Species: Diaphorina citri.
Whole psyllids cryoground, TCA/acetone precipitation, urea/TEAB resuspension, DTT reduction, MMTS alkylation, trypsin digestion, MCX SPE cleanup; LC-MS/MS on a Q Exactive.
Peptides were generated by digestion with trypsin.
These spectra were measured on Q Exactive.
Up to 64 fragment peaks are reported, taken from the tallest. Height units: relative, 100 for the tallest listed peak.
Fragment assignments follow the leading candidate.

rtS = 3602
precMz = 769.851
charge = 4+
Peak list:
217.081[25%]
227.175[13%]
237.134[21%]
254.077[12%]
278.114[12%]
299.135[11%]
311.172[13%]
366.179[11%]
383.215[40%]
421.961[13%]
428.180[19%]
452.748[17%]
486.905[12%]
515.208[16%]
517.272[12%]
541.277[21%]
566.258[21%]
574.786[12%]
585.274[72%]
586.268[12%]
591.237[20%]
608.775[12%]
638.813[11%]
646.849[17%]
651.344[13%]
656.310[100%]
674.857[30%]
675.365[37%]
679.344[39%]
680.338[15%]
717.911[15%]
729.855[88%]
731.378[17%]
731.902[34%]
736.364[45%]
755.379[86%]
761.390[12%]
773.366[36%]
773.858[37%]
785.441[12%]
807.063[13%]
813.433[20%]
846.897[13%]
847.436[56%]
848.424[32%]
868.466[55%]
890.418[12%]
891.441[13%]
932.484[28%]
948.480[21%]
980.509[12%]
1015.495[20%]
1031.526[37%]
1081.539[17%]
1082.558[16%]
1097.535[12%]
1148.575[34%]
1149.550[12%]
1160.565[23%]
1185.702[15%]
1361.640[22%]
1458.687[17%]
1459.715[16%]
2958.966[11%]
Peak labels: 217.08 int TD | 299.14 int PSN | 366.18 int LDH | 383.22 y3 | 428.18 int PSNE | 486.91 y13+++ | 517.27 b10++ | 566.26 b5 | 574.79 b11++ | 585.27 y5 | 591.24 int PSNEY | 651.34 a6 | 656.31 y6 | 679.34 b6 | 729.86 y13++ | 736.36 b7 | 755.38 y7 | 773.37 y14++ | 846.90 y15++ | 868.47 y8 | 890.42 y16++ | 932.48 b9 | 1031.53 y9 | 1148.58 b11 | 1160.57 y10 | 1361.64 y12 | 1458.69 y13
First choice: AELDHLGPVTDC(mmts)SFSPSNEYLVASDAHR
Probability correct: 99%
Molecular formula: C131H198N36O46S2
Calculated mass: 3075.3702 Da
Intensity explained: 57%
Cleavages seen: 18 of 27
From protein: Actin-interacting protein 1 (LOC103511660, A0A3Q0J2I3)
Observed mass: 3075.375 Da